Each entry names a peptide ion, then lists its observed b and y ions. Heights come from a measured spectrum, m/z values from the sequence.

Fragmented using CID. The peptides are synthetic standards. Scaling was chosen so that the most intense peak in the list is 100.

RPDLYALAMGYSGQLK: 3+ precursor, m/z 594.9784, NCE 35
260.197 6 y2
358.690 2 b6^2
369.188 3 b3
376.701 11 y7^2
388.255 4 y3
415.232 17 b7^2
442.221 25 y8^2
445.277 36 y4
450.751 78 b8^2
477.739 13 y9^2
482.272 4 b4
516.271 100 b9^2
532.309 23 y5
534.281 4 y10^2
544.781 72 b10^2
569.800 8 y11^2
626.313 26 b11^2
645.336 2 b5
651.332 3 y12^2
669.829 55 b12^2
695.372 40 y6
698.340 9 b13^2
707.874 2 y13^2
716.373 12 b6
752.394 93 y7
762.369 28 b14^2
813.913 6 y15^2
818.911 37 b15^2
829.457 12 b7
883.434 30 y8
900.494 42 b8
954.471 5 y9
1031.534 1 b9
1088.556 2 b10

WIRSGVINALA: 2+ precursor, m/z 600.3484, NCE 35
203.139 5 y2
274.176 2 y3
300.171 3 b2
388.219 3 y4
406.742 2 b7^2
456.272 8 b3
463.764 6 b8^2
499.283 100 b9^2
501.303 5 y5
543.304 5 b4
555.825 87 b10^2
699.394 13 b6
744.425 3 y8
812.478 18 b7
900.526 8 y9
926.521 9 b8
997.558 44 b9

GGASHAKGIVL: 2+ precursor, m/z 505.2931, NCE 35
231.170 15 y2
333.670 3 b8^2
390.212 14 b9^2
410.178 7 b5
412.753 9 y8^2
439.746 100 b10^2
476.782 1 y10^2
481.215 7 b6
529.371 5 y5
600.408 11 y6
609.310 10 b7
666.332 4 b8
737.467 6 y7
779.416 39 b9
824.499 2 y8
878.484 9 b10

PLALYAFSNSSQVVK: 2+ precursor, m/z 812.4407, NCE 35
246.181 4 y2
282.181 22 b3
345.250 10 y3
395.265 19 b4
473.308 14 y4
533.780 2 y10^2
558.329 28 b5
560.340 15 y5
615.312 1 y11^2
629.366 41 b6
647.372 14 y6
707.372 2 y13^2
761.415 29 y7
763.914 4 y14^2
776.434 31 b7
848.447 65 y8
863.466 13 b8
977.509 8 b9
995.516 95 y9
1064.541 10 b10
1066.553 100 y10
1151.573 14 b11
1229.616 75 y11
1279.632 13 b12
1342.700 17 y12
1378.700 27 b13
1413.737 19 y13
1477.769 23 b14
1526.821 2 y14

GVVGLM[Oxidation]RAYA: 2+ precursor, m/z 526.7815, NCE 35
253.118 14 y2
256.166 2 b3
313.187 1 b4
399.202 2 y7^2
400.726 10 b8^2
426.271 6 b5
448.737 29 y8^2
480.257 3 y4
482.258 100 b9^2
498.271 3 y9^2
573.307 2 b6
627.292 7 y5
729.408 2 b7
740.376 3 y6
797.397 13 y7
800.445 38 b8
896.466 2 y8

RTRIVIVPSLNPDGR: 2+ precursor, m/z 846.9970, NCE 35
444.220 2 y4
625.391 1 b11^2
718.423 3 y13^2
731.430 18 b13^2
739.494 1 b6
758.379 1 y7
759.941 28 b14^2
768.946 49 y14^2
838.562 100 b7
855.432 1 y8
1249.774 3 b11
1279.737 1 y12
1461.854 11 b13
1518.875 3 b14

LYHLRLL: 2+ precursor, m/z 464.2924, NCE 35
245.186 1 y2
277.155 3 b2
326.219 100 y5^2
342.203 4 b5^2
398.745 12 b6^2
401.287 7 y3
407.750 18 y6^2
414.214 13 b3
514.371 21 y4
527.298 2 b4
651.430 26 y5
683.399 3 b5
814.493 2 y6

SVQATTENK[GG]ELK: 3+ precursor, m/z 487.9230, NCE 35
147.113 3 y1
187.108 16 b2
195.123 4 y3^2
260.197 7 y2
315.166 4 b3
316.192 2 y4^2
373.214 6 y5^2
386.203 4 b4
389.239 6 y3
437.735 6 y6^2
537.265 5 b9^2
538.783 10 y8^2
574.301 33 y9^2
588.299 10 b6
601.786 13 b10^2
631.377 46 y4
638.331 100 y10^2
658.328 5 b11^2
687.865 5 y11^2
717.341 12 b7
745.420 23 y5

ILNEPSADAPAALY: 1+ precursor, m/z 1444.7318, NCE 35
534.292 9 y5
605.329 7 y6
725.383 5 b7
791.393 2 y8
840.410 12 b8
878.425 1 y9
911.447 50 b9
975.478 52 y10
1008.500 6 b10
1079.537 12 b11
1104.521 6 y11
1150.574 47 b12
1218.564 19 y12
1263.658 100 b13
1331.648 2 y13

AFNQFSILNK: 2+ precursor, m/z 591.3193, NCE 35
219.113 15 b2
261.156 28 y2
333.156 9 b3
374.240 45 y3
461.214 24 b4
482.267 71 y8^2
487.324 26 y4
555.801 16 y9^2
574.356 100 y5
608.283 29 b5
695.315 10 b6
721.424 88 y6
808.399 16 b7
849.483 34 y7
921.483 19 b8
963.526 79 y8
1035.526 12 b9

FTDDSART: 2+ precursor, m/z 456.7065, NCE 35
249.123 39 b2
276.167 5 y2
332.648 2 y6^2
347.204 13 y3
364.150 8 b3
383.172 5 y7^2
397.177 19 b7^2
434.236 17 y4
479.177 9 b4
549.263 11 y5
566.209 3 b5
637.246 2 b6
664.290 100 y6
765.337 18 y7
793.348 4 b7